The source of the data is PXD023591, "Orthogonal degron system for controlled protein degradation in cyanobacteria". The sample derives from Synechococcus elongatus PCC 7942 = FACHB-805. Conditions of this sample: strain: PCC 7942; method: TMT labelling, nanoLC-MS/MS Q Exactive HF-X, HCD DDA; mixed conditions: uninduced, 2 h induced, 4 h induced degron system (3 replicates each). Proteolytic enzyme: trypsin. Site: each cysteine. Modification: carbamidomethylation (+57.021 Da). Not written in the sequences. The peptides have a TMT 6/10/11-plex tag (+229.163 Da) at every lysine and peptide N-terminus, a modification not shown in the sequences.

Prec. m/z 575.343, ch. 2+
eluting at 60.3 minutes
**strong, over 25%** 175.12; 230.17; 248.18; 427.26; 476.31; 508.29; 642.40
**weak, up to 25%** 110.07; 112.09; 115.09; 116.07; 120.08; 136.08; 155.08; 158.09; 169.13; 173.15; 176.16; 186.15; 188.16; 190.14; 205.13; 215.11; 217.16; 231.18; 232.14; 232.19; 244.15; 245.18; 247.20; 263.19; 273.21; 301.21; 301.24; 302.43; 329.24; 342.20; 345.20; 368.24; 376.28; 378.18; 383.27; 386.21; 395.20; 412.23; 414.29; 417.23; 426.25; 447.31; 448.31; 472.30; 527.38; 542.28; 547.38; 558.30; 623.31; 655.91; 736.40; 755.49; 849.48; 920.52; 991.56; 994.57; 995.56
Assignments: 112.09 -> immonium R-NH3 | 136.08 -> immonium Y | 158.09 -> y1-NH3 | 175.12 -> y1 | 215.11 -> y2-NH3 | 230.17 -> cleaved tag | 232.14 -> y2 | 273.21 -> a1 | 301.21 -> b1 | 342.20 -> internal-ILD | 378.18 -> y3-NH3 | 395.20 -> y3 | 414.29 -> b2 | 508.29 -> y4 | 527.38 -> b3 | 623.31 -> y5 | 642.40 -> b4 | 736.40 -> y6 | 755.49 -> b5 | 849.48 -> y7
Possible identities:
1. AILDIYGR (confidence 0.99)
Modified residues: only the fixed ones | Molecular formula: C50[13C]4H89N12[15N]O14 | Intensity explained: 40% | Cleavages seen: 7 of 7 | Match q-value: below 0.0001 | Order not fixed by the main ion series: none